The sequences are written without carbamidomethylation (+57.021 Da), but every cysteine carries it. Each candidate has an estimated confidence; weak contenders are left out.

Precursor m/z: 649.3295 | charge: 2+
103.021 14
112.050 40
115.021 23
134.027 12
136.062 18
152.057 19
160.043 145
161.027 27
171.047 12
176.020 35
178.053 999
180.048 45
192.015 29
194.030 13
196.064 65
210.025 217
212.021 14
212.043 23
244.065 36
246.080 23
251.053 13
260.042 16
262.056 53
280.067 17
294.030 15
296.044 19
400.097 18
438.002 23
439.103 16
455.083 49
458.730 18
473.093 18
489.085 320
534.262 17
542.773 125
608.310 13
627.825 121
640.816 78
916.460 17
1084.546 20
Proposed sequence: unassigned

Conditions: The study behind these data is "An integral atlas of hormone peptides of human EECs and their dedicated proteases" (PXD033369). Sample from Homo sapiens. Recorded for this sample: genotype: CPE knockout. Enzyme used for proteolysis: trypsin. These spectra were measured on Orbitrap Exploris 480.